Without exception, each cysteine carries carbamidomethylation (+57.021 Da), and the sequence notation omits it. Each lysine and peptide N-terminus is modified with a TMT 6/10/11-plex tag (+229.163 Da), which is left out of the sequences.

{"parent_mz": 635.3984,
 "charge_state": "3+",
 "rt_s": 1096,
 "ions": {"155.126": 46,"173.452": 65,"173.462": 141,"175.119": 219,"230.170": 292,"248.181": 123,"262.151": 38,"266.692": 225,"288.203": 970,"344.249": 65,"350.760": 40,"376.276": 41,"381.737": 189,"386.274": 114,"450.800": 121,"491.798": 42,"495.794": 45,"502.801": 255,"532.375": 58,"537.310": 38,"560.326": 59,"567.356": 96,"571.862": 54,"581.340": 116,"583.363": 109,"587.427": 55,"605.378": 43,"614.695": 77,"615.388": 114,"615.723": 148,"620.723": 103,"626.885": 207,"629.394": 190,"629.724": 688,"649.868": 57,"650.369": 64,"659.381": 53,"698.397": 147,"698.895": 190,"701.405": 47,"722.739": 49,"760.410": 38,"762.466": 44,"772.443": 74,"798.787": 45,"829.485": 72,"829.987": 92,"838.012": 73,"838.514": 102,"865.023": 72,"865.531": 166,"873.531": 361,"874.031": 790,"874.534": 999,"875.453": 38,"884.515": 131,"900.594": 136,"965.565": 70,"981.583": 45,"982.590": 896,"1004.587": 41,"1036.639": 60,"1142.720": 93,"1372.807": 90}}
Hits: {"KIAELETEKR": "very high"}
Modifications: only the fixed ones
Precursor error: +1.2 ppm
Backbone bonds with an ion: 7 of 9
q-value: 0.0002
Species: Homo sapiens
Measured neutral mass: 1903.173 Da
Peaks accounted for: 175.119 is y_1; 230.170 is tag ion; 266.692 is y_2(2+); 350.760 is b_2(2+); 381.737 is y_4(2+); 386.274 is b_3(2+); 450.800 is b_4(2+); 502.801 is y_6(2+); 532.375 is y_2; 571.862 is b_6(2+); 587.427 is b_1; 629.394 is precursor-H2O(3+); 629.724 is precursor-NH3(3+); 659.381 is y_9(2+); 762.466 is y_4; 865.531 is b_9(2+); 900.594 is b_4; 1004.587 is y_6; 1142.720 is b_6; 1372.807 is b_8

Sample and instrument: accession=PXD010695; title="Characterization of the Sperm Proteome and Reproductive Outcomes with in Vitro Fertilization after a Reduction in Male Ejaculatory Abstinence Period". Organism of origin: Homo sapiens. Sample details: material: sperm from semen; clinical group: normal. The protease used was trypsin. Fragmentation: HCD; instrument: Orbitrap Fusion.